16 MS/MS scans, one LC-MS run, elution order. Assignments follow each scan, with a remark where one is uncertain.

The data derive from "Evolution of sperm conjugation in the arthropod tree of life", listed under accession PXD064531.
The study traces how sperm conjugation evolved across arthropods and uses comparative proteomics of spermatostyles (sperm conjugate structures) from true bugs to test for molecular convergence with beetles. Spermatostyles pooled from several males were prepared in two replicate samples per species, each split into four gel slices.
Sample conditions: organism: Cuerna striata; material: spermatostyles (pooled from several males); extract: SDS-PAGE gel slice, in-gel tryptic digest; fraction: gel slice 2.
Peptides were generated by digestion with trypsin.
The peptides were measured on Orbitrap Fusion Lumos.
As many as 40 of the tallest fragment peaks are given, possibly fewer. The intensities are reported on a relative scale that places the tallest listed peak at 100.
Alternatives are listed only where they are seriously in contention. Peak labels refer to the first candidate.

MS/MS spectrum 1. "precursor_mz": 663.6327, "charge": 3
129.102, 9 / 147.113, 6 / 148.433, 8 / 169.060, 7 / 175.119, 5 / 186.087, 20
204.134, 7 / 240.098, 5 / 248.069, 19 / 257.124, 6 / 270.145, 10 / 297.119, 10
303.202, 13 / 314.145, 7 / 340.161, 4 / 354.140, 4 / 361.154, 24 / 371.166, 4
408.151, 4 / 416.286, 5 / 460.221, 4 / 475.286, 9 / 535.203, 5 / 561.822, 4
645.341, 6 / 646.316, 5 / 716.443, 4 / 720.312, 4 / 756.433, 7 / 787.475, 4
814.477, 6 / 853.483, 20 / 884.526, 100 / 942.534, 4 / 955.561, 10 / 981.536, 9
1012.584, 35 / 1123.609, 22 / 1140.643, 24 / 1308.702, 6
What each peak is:
y(1) +R: 175.12
b(2) +QQ: 257.12
b(3) +G: 314.15
b(4) +G: 371.17
b(2)-17: 240.10
b(3)-17: 297.12
b(4)-17: 354.14
Peptide call: QQGGYQQSRGGSGGGYPM[Oxidation]R with an M+2 precursor
Match probability: 0.55
Runners-up: other (0.45)

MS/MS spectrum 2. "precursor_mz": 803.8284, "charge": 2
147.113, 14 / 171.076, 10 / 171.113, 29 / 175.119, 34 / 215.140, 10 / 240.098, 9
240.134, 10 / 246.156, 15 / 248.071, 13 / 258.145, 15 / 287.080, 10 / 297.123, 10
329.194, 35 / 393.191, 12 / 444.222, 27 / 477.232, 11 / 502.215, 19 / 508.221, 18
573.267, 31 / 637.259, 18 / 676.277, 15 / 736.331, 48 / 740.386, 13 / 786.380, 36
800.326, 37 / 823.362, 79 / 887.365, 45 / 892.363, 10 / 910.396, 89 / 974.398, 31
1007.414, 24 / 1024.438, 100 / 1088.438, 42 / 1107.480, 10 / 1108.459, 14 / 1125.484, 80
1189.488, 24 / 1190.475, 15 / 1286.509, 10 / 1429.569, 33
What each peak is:
y(1) +R: 175.12
y(2) +A: 246.16
y(3) +M[Oxidation]: 393.19
y(4) +D: 508.22
y(5) +E: 637.26
y(6) +Y: 800.33
y(7) +S: 887.37
y(8) +S: 974.40
y(9) +N: 1088.44
y(10) +T: 1189.49
b(2) +IG: 171.11
b(3) +S: 258.15
y(3)-64: 329.19
y(4)-64: 444.22
y(5)-64: 573.27
y(6)-64: 736.33
y(7)-64: 823.36
y(8)-64: 910.40
y(9)-64: 1024.44
y(10)-64: 1125.48
y(13)-64: 1429.57
b(3)-18: 240.13
Peptide call: IGSC[Carbamidomethyl]TNSSYEDM[Oxidation]AR
Match probability: 0.99

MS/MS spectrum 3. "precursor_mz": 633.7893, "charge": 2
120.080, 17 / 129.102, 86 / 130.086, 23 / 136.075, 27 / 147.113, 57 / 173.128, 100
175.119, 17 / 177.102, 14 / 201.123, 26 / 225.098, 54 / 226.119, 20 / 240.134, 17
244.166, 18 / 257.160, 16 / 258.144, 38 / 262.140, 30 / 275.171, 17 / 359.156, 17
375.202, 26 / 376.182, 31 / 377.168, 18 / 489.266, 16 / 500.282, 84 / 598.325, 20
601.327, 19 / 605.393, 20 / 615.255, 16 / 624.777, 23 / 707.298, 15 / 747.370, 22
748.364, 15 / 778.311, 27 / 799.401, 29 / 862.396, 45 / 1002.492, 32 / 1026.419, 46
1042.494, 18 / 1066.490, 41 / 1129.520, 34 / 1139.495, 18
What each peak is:
y(1) +K: 147.11
y(2) +D: 262.14
y(3) +N: 376.18
y(4) +I: 489.27
y(6) +FY: 799.40
y(9) +AGN[Deamidated]: 1042.49
y(10) +S: 1129.52
b(2) +HS: 225.10
b(6): 615.26
b(7) +Y: 778.31
y(1)-18: 129.10
y(1)-17: 130.09
y(3)-17: 359.16
parent-18(2+): 624.78
imm F: 120.08
imm Y: 136.08
Peptide call: HSAGN[Deamidated]FYINDK
Match probability: 0.95

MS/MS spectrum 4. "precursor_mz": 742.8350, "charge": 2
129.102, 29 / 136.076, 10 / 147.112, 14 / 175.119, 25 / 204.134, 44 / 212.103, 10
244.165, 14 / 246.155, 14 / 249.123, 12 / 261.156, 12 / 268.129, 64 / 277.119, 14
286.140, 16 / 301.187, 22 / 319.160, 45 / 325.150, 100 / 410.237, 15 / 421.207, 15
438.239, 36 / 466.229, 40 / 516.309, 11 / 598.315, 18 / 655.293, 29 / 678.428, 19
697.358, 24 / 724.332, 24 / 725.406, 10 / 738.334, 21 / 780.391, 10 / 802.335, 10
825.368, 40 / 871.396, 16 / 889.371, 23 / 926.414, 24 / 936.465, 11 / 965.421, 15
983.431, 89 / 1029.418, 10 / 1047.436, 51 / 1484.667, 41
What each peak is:
y(1) +K: 147.11
y(2) +P: 244.17
y(3) +G: 301.19
y(6) +GC[Carbamidomethyl]H: 655.29
y(7) +M[Oxidation]: 802.34
y(8) +S: 889.37
b(3) +LN[Ammonia-loss]G: 268.13
b(4) +G: 325.15
b(5) +L: 438.24
b(11): 1047.44
y(1)-18: 129.10
y(7)-64: 738.33
y(8)-64: 825.37
y(9)-64: 926.41
y(10)-64: 983.43
b(5)-17: 421.21
b(11)-18: 1029.42
a(5): 410.24
parent: 1484.67
Peptide call: LN[Ammonia-loss]GGLGTSM[Oxidation]GC[Carbamidomethyl]HGPK
Match probability: 0.70
Runners-up: other (0.30)

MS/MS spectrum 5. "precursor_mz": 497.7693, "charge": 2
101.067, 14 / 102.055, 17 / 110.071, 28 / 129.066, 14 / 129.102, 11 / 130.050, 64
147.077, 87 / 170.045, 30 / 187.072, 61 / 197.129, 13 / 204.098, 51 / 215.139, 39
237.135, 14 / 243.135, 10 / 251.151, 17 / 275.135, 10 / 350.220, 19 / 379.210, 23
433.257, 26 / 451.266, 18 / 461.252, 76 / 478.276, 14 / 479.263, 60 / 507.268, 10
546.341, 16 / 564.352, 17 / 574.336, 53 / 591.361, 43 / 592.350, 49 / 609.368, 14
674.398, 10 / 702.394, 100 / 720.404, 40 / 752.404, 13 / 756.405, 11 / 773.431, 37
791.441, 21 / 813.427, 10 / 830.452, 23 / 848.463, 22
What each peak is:
y(1) +Q: 147.08
y(2) +G: 204.10
y(3) +A: 275.14
y(7): 752.40
b(2) +EI: 243.14
b(4) +VH: 479.26
b(5) +L: 592.35
b(6) +Q: 720.40
b(7) +A: 791.44
b(8) +G: 848.46
y(1)-18: 129.07
y(1)-17: 130.05
y(2)-17: 187.07
b(4)-18: 461.25
b(5)-18: 574.34
b(6)-18: 702.39
b(7)-18: 773.43
b(8)-18: 830.45
a(1): 102.06
a(2): 215.14
a(4): 451.27
a(5): 564.35
internal-VH: 237.14
internal-HL: 251.15
internal-IVH: 350.22
internal-HLQ: 379.21
internal-VHLQ: 478.28
imm H: 110.07
Peptide call: EIVHLQAGQ
Match probability: 0.50
Runners-up: EIVHIQAGQ (0.50)
Mass alone cannot separate the I and L versions.

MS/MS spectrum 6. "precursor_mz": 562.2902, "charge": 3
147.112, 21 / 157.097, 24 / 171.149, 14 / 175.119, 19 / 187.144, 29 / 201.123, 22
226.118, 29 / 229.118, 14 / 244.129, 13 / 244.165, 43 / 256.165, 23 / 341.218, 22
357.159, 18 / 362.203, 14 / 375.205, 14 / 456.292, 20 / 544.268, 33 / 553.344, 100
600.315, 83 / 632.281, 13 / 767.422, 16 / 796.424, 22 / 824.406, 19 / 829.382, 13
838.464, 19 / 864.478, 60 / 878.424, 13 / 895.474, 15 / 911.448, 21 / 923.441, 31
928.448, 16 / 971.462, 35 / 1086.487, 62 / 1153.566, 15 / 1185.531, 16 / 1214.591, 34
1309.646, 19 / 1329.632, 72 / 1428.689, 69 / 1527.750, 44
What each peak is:
y(1) +K: 147.11
y(2) +P: 244.17
y(3) +M: 375.21
y(5) +PQ: 600.32
y(7) +SH: 824.41
y(10) +KDF: 1214.59
y(11) +D: 1329.63
y(12) +V: 1428.69
y(13) +V: 1527.75
b(2) +GV: 157.10
b(3) +V: 256.17
b(12): 1309.65
internal-PQ: 226.12
internal-DK: 244.13
internal-PQM: 357.16
Peptide call: GVVVDKDFSHPQMPK with an M+1 precursor
Match probability: 0.99

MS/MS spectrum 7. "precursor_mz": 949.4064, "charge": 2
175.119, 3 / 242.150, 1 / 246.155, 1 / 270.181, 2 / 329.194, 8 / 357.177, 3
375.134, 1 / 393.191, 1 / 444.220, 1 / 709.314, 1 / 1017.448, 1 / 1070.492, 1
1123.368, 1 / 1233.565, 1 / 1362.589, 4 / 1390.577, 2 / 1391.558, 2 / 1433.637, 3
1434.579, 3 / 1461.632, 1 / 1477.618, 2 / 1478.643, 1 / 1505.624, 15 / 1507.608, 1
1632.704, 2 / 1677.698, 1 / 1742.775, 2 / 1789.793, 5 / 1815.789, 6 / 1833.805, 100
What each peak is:
y(1) +R: 175.12
y(2) +A: 246.16
y(3) +M[Oxidation]: 393.19
b(3) +VGL: 270.18
b(14): 1505.62
y(3)-64: 329.19
y(4)-64: 444.22
a(14): 1477.62
Peptide call: VGLIGSC[Carbamidomethyl]TNSSYEDM[Oxidation]AR with a sodium ion in place of a proton (+21.982 Da); the site is not settled
Match probability: 0.40
Runners-up: other (0.60)

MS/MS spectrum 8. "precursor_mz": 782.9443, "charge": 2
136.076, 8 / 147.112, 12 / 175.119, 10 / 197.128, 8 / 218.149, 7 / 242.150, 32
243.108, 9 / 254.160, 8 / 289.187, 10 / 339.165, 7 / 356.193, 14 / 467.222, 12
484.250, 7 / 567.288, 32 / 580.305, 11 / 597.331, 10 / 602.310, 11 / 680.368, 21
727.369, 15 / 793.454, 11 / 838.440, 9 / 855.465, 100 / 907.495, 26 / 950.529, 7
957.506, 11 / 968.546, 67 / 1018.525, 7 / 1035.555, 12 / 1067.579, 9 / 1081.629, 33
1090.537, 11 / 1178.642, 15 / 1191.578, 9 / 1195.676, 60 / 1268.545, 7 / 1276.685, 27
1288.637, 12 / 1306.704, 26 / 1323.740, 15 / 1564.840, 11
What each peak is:
y(1) +K: 147.11
y(2) +A: 218.15
y(3) +A: 289.19
y(6) +PTN[Deamidated]: 602.31
y(8) +PR: 855.47
y(9) +I: 968.55
y(10) +I: 1081.63
y(11) +N: 1195.68
y(12) +Q: 1323.74
b(3) +GAL: 242.15
b(5) +QN: 484.25
b(6) +I: 597.33
b(12): 1276.69
y(8)-17: 838.44
y(9)-18: 950.53
y(11)-17: 1178.64
y(12)-17: 1306.70
b(5)-17: 467.22
b(6)-17: 580.31
internal-QN: 243.11
internal-PR: 254.16
internal-LQN: 356.19
internal-PRPTN[Deamidated]: 567.29
Peptide call: GALQNIIPRPTN[Deamidated]AAK
Match probability: 0.95

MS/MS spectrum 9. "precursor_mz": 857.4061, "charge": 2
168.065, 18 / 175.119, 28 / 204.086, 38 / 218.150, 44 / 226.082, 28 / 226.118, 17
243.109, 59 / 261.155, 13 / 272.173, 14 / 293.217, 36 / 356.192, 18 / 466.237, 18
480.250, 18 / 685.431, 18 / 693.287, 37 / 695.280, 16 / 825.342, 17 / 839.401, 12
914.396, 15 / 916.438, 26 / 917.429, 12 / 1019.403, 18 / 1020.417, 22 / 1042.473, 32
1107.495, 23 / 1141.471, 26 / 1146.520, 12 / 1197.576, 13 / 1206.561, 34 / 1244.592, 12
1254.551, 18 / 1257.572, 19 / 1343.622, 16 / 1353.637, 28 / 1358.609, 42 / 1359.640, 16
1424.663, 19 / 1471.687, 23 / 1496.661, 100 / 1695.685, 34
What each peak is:
y(2) +AK: 218.15
y(9): 1042.47
y(11) +TN: 1257.57
y(12) +T: 1358.61
b(2) +NQ: 243.11
b(3) +L: 356.19
b(13): 1496.66
b(2)-17: 226.08
Peptide call: NQLTTNPENTVFDAK + a sodium ion in place of a proton (+21.982 Da) (site open)
Match probability: 0.40
Runners-up: other (0.60)

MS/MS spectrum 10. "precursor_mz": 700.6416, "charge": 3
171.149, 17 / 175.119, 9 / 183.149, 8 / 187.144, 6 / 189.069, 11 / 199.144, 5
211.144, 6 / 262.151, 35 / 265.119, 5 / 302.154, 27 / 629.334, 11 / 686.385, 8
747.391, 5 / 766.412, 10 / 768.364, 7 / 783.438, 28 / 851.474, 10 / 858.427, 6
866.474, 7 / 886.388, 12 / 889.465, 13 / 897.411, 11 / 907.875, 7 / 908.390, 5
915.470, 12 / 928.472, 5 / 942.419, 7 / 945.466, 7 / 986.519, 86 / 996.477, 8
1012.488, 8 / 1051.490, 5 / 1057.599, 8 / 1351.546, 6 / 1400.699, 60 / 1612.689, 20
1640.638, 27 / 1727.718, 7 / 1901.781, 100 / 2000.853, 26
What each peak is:
y(1) +R: 175.12
y(2) +S: 262.15
y(7): 886.39
y(14): 1727.72
y(15)(2+) +S: 907.88
y(16) +S: 1901.78
y(17) +V: 2000.85
b(2) +VV: 199.14
b(10): 1051.49
a(2): 171.15
Peptide call: VVSSDFIGSHYSC[Carbamidomethyl]VYDSR with a sodium ion in place of a proton (+21.982 Da); the site is not settled
Match probability: 0.40
Runners-up: other (0.60)

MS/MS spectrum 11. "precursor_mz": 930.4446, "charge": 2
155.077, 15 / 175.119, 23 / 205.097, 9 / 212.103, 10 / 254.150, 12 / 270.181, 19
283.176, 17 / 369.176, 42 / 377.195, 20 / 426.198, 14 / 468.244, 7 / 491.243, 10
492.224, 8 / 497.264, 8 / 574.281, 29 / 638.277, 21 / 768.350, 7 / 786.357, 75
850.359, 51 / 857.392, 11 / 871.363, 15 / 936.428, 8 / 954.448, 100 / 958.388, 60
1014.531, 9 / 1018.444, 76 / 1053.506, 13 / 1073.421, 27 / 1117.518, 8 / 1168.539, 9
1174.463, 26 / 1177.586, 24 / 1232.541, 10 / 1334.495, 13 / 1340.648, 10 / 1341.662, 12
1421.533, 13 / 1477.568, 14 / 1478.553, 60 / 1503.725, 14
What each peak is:
y(5): 491.24
y(6) +M[Oxidation]: 638.28
y(8) +PD: 850.36
y(10) +PA: 1018.44
y(11) +V: 1117.52
y(12) +D: 1232.54
b(2) +GF: 205.10
y(6)-64: 574.28
y(8)-64: 786.36
y(9)-64: 857.39
y(10)-64: 954.45
y(12)-64: 1168.54
Peptide call: GFIGPGVDVPAPDM[Oxidation]GTGEK
Match probability: 0.40
Runners-up: other (0.60)

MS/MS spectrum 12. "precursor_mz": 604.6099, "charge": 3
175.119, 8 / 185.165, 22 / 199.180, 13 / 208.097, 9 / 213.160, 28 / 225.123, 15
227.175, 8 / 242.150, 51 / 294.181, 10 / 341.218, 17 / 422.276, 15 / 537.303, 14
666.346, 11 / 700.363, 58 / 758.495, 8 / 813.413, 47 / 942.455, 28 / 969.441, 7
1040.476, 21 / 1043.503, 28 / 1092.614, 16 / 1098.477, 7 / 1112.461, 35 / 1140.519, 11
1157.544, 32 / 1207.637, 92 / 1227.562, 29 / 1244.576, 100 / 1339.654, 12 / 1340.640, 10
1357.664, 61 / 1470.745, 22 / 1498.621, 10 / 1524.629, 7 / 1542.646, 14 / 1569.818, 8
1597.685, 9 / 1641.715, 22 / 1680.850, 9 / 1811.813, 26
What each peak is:
y(1) +R: 175.12
y(6): 700.36
y(13): 1542.65
y(14) +V: 1641.72
b(10): 1112.46
b(14): 1524.63
parent: 1811.81
Peptide call: GLVC[Carbamidomethyl]ETSVLDPEEGIR plus a calcium ion in place of two protons (+37.947 Da), site not determined
Match probability: 0.30
Runners-up: other (0.70)

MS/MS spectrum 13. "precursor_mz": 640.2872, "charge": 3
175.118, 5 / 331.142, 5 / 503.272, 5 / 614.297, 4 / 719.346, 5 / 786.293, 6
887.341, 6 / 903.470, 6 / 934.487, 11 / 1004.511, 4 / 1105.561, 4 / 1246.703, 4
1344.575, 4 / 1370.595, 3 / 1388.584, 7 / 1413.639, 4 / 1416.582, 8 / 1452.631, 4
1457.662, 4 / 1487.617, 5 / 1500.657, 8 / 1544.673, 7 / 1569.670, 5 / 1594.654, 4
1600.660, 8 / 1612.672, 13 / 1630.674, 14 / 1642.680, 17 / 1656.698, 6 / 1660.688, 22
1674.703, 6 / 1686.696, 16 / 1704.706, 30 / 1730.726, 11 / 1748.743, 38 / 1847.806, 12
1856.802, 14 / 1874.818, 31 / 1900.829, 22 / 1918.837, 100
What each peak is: none
Peptide call: no reliable match

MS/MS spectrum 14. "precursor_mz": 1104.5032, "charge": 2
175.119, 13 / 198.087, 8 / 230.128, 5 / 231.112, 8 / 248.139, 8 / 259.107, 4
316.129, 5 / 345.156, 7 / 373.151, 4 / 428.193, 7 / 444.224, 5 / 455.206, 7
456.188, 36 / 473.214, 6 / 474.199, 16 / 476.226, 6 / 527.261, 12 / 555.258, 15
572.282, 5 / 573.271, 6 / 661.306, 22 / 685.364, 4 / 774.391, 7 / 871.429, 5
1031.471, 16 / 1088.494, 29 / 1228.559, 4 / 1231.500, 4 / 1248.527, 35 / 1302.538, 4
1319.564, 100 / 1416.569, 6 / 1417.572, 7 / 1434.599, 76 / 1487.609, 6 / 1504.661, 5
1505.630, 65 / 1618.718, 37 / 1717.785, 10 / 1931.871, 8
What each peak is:
y(1) +R: 175.12
y(3) +WD: 476.23
y(5) +GQ: 661.31
y(6) +I: 774.39
y(8) +PC[Carbamidomethyl]: 1031.47
y(9) +G: 1088.49
y(10) +C[Carbamidomethyl]: 1248.53
y(11) +A: 1319.56
y(13) +AN[Deamidated]: 1505.63
y(14) +L: 1618.72
y(15) +V: 1717.79
y(10)-17: 1231.50
y(11)-17: 1302.54
y(12)-18: 1416.57
y(13)-18: 1487.61
b(2)-17: 259.11
b(3)-17: 316.13
b(4)-17: 373.15
b(5)-18: 473.21
b(5)-17: 474.20
b(6)-18: 572.28
b(6)-17: 573.27
b(7)-18: 685.36
b(9)-18: 871.43
a(2): 248.14
y(12)-18 M+1: 1417.57
Peptide call: QFGGTVLAN[Deamidated]AC[Carbamidomethyl]GPC[Carbamidomethyl]IGQWDR
Match probability: 0.99

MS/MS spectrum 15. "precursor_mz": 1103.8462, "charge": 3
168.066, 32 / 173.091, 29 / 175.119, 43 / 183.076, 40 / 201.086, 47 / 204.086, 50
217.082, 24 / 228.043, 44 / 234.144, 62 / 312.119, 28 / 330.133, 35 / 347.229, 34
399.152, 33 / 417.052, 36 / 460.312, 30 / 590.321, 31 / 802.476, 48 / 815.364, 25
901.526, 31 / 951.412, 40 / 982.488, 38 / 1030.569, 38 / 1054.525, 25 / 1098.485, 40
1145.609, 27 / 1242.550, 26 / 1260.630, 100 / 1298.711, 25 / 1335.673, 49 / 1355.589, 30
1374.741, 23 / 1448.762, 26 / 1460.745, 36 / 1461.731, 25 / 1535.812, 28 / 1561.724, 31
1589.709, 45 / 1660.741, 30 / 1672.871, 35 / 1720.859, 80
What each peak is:
y(2) +SK: 234.14
y(3) +I: 347.23
y(4) +L: 460.31
y(15): 1335.67
y(16) +L: 1448.76
y(17) +S: 1535.81
y(18) +H: 1672.87
b(2) +EA: 201.09
b(3) +E: 330.13
y(9)-18: 901.53
b(2)-18: 183.08
b(3)-18: 312.12
a(2): 173.09
Peptide call: EAEN[Deamidated]C[Carbamidomethyl]DC[Carbamidomethyl]LQGFQLAHSLGGGTGSGMGTLLISK
Match probability: 0.60
Runners-up: EAENC[Carbamidomethyl]DC[Carbamidomethyl]LQGFQ[Deamidated]LAHSLGGGTGSGMGTLLISK (0.15); EAENC[Carbamidomethyl]DC[Carbamidomethyl]LQ[Deamidated]GFQLAHSLGGGTGSGMGTLLISK (0.10); EAENC[Carbamidomethyl]DC[Carbamidomethyl]LQGFQLAHSLGGGTGSGMGTLLISK with an M+1 precursor (0.05)
A deamidated peptide is hard to tell from a heavier isotope of the unmodified one.

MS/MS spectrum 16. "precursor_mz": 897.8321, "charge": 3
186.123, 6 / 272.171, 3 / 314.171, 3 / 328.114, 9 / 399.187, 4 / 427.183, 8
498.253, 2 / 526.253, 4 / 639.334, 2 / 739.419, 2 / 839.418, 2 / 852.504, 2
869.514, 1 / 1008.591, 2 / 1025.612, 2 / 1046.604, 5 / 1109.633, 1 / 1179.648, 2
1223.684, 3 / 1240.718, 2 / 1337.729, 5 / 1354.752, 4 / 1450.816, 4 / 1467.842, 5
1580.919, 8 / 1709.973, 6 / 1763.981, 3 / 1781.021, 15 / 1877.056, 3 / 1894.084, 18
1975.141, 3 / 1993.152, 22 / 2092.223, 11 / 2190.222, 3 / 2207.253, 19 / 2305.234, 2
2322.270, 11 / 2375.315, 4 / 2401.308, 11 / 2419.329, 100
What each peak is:
y(2) +PR: 272.17
y(9): 1025.61
y(11) +NT: 1240.72
y(12) +N: 1354.75
y(13) +I: 1467.84
y(14) +I: 1580.92
y(15) +E: 1709.97
y(17) +LA: 1894.08
y(18) +V: 1993.15
y(19) +V: 2092.22
y(19)(2+): 1046.60
y(20) +D: 2207.25
y(21) +D: 2322.27
y(22) +P: 2419.33
b(13): 1337.73
y(6)-17: 739.42
y(7)-17: 852.50
y(9)-17: 1008.59
y(10)-17: 1109.63
y(11)-17: 1223.68
y(13)-17: 1450.82
y(16)-17: 1763.98
y(17)-17: 1877.06
y(18)-18: 1975.14
y(20)-17: 2190.22
y(21)-17: 2305.23
y(22)-18: 2401.31
internal-GK: 186.12
internal-DVV: 314.17
internal-PDD: 328.11
internal-PDDV: 427.18
internal-PDDVV: 526.25
internal-PDDVVL: 639.33
Peptide call: SGKPDDVVLAEIINNTGVLTLNRPR
Match probability: 0.99